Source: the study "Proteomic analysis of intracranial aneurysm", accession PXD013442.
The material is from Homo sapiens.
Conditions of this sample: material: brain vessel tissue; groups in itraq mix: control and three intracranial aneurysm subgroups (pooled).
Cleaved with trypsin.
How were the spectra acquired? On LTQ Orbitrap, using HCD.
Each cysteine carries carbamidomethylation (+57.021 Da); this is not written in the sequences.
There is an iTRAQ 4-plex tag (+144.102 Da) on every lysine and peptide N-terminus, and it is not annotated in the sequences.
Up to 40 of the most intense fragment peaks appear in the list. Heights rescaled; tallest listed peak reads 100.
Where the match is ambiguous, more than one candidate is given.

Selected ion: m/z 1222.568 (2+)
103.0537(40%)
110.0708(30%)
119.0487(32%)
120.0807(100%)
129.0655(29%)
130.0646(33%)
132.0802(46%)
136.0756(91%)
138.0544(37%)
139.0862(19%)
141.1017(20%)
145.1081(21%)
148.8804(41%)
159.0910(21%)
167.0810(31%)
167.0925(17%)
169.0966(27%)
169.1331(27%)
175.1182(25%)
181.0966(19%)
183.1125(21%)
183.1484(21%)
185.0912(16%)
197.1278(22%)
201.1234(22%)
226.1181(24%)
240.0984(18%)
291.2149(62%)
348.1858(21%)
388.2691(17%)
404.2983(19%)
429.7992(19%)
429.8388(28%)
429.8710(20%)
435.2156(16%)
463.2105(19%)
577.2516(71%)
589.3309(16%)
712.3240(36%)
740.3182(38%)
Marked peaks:
y1 175.1182
y5 589.3309
b3 463.2105
b4 577.2516
b5 740.3182
a3 435.2156
a5 712.3240
Imm-F 120.0807
Imm-Y 136.0756
Imm-W 159.0910
intact tag 145.1081
Assignment: GTCNYYANAYSFWLATIER (0.90)
Modified residues: only the fixed ones
Theoretical neutral mass: 2443.1389 Da
Intensity explained: 37%
Cleavages seen: 5 of 18
Precursor neutral mass: 2443.121 Da
Residues the ladder does not order: G1-C3, Y6-L14, A15-E18